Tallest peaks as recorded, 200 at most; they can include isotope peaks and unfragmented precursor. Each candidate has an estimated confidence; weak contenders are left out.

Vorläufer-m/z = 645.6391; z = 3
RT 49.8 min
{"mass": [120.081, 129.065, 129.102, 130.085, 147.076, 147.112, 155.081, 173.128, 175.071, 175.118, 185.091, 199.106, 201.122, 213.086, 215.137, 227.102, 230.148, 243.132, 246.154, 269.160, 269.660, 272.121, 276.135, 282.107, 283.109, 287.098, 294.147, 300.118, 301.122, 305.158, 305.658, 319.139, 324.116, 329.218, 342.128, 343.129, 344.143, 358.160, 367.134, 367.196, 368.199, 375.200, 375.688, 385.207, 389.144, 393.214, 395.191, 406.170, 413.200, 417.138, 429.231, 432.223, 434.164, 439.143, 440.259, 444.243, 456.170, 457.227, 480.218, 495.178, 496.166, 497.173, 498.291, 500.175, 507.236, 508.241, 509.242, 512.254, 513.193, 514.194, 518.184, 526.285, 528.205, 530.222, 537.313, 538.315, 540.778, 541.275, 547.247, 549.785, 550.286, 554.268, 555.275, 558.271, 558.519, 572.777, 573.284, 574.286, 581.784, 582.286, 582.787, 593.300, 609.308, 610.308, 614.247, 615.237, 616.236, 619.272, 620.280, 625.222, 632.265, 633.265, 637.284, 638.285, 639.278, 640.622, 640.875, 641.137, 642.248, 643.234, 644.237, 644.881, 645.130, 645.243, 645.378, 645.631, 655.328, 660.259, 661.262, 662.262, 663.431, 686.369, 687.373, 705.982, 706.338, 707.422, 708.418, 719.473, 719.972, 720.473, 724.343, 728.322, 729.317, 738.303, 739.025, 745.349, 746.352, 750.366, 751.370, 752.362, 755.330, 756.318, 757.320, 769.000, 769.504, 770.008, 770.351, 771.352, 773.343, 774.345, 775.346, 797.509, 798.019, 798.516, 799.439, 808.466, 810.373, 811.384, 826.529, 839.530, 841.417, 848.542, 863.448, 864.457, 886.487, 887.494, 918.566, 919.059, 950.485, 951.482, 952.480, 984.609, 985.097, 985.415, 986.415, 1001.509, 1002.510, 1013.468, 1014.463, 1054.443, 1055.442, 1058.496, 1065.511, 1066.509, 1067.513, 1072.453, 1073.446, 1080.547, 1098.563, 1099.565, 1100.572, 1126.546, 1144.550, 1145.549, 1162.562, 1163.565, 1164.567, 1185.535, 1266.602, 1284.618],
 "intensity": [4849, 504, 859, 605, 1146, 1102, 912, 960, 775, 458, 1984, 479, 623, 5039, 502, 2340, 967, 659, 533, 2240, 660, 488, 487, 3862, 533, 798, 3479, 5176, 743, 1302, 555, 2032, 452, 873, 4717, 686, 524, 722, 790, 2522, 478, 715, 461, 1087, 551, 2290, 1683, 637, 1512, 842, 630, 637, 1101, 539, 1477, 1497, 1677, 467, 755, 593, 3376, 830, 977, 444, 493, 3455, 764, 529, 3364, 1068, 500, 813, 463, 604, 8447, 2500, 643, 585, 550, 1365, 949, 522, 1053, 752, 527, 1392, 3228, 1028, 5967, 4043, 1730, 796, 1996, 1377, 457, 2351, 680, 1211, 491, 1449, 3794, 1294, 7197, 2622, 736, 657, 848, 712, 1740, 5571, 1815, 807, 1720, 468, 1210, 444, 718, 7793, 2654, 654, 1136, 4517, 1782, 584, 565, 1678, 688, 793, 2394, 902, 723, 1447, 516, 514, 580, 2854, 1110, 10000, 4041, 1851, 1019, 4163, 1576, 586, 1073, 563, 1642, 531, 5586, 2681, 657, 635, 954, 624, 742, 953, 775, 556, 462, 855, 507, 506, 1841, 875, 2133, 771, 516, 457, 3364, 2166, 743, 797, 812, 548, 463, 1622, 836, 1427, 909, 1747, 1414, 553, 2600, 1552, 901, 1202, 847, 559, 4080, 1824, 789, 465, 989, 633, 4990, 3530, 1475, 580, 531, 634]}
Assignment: PEDNGFIPDSLLEDVM(ox)K
Confidence: high, 99%
Competing matches: none
Mods: oxidation on M16; Chemical formula: C84H131N19O31S; Mass error: -1.3 ppm; Cleavages seen: 15 of 16; Organism: Homo sapiens
Assigned peaks:
147.112: y1
294.147: y2
393.214: y3
508.241: y4
637.284: y5
750.366: y6
375.688: y6++
863.448: y7
950.485: y8
1065.511: y9
1162.562: y10
581.784: y10++
227.102: b2
342.128: b3
456.170: b4
513.193: b5
660.259: b6
773.343: b7
985.415: b9
1072.453: b10
1185.535: b11
129.102: y1-H2O
130.085: y1-NH3
230.148: y2-CH4SO
276.135: y2-H2O
329.218: y3-CH4SO
444.243: y4-CH4SO
573.284: y5-CH4SO
619.272: y5-H2O
686.369: y6-CH4SO
886.487: y8-CH4SO
1001.509: y9-CH4SO
1098.563: y10-CH4SO
1144.550: y10-H2O
549.785: y10-CH4SO++
572.777: y10-H2O++
324.116: b3-H2O
439.143: b4-NH3
495.178: b5-H2O
496.166: b5-NH3
642.248: b6-H2O
643.234: b6-NH3
755.330: b7-H2O
756.318: b7-NH3
1054.443: b10-H2O
199.106: a2
632.265: a6
745.349: a7
173.128: int. SL-CO
185.091: int. PD-CO
201.122: int. SL
213.086: int. PD
215.137: int. LE-CO
243.132: int. LE
282.107: int. PDS-H2O
287.098: int. DNG
300.118: int. PDS
319.139: int. NGF
344.143: int. EDV
358.160: int. LED
413.200: int. IPDS
429.231: int. DSLL
432.223: int. NGFI
434.164: int. DNGF
457.227: int. LEDV
526.285: int. PDSLL
655.328: int. PDSLLE
120.081: imm. F
283.109: int. PDS-H2O M+1
301.122: int. PDS M+1
343.129: b3 M+1
497.173: b5-NH3 M+1
509.242: y4 M+1
514.194: b5 M+1
550.286: y10-CH4SO++ M+1
574.286: y5-CH4SO M+1
582.286: y10++ M+1
582.787: y10++ M+2
620.280: y5-H2O M+1
633.265: a6 M+1
638.285: y5 M+1
644.237: b6-NH3 M+1
645.243: b6-NH3 M+2
661.262: b6 M+1
662.262: b6 M+2
687.373: y6-CH4SO M+1
746.352: a7 M+1
751.370: y6 M+1
757.320: b7-NH3 M+1
774.345: b7 M+1
775.346: b7 M+2
864.457: y7 M+1
887.494: y8-CH4SO M+1
951.482: y8 M+1
952.480: y8 M+2
986.415: b9 M+1
1002.510: y9-CH4SO M+1
1055.442: b10-H2O M+1
1066.509: y9 M+1
1067.513: y9 M+2
1099.565: y10-CH4SO M+1
1100.572: y10-CH4SO M+2
1145.549: y10-H2O M+1
1163.565: y10 M+1
1164.567: y10 M+2

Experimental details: The sample was taken from Homo sapiens. Method used for fragmentation: HCD.